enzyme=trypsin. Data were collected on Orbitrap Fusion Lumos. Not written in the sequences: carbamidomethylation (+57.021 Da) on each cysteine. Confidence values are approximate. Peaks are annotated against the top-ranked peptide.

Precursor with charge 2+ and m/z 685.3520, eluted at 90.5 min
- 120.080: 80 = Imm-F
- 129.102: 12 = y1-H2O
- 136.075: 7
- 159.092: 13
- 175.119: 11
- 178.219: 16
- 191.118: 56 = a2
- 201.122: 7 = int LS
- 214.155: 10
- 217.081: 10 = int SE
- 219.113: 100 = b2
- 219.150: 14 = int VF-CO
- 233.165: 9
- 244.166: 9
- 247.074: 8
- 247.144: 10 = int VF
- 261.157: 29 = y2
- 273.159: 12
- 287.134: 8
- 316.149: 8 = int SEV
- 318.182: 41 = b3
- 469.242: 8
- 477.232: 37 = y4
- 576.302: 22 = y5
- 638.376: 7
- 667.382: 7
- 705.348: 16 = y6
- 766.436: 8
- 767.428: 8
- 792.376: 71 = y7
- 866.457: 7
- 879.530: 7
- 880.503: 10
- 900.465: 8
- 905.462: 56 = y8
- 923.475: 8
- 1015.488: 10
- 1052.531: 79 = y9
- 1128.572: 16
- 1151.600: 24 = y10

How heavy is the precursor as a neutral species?
1368.689 Da, where the mass equals 2 times (m/z − 1.00728).

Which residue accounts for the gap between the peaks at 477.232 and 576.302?
The peaks are 99.070 apart, matching valine (V) with residue mass 99.068.

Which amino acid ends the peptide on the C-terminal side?
Lysine [K].

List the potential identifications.
FAVFLSEVSENK
How sure: 99%
Alternative assignments: -

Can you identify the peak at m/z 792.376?
m/z 792.376 corresponds to y7, i.e. the last 7 residues (SEVSENK), charge 1+.